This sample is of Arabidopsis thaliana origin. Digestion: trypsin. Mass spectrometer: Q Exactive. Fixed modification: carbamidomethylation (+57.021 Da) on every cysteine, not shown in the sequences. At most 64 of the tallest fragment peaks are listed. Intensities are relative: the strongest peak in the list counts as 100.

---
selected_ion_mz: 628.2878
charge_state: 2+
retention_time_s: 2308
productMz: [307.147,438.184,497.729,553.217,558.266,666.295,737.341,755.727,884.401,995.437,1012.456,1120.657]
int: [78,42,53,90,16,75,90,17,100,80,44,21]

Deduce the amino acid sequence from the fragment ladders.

The precursor's neutral mass is 1254.561 Da, given m/z 628.2878 and charge 2+.

y fragments, read from the C-terminus, starting with one water and one proton (19.018):
y2 307.147: +288.129 = a gap that fits C(+57.02) + K (order open)
y3 438.184: +131.037 = M
y4 553.217: +115.033 = D
y5 666.295: +113.078 = L/I
y6 737.341: +71.046 = A
y7 884.401: +147.060 = F
y8 1012.456: +128.055 = Q
Beyond the last y ion, up to the whole peptide (MH+): 243.11 = a gap that fits D + K, or G + W (order open)

Result: <243.11>QFALDM<288.129>, incomplete where a mass is shown. L is written for L/I.

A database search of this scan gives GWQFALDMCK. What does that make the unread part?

GW accounts for the 243.11 gap (calc. 243.101).
C[+57.0215]K accounts for the 288.129 gap (calc. 288.126).
Calculated mass 1254.553 Da; observed 1254.561 Da.

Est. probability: 99%
Peak identities: y2 (307.147); y3 (438.184); y4 (553.217); y5 (666.295); y6 (737.341); y7 (884.401); y8 (1012.456); y8-NH3 (995.437); y8-H2O^2 (497.729)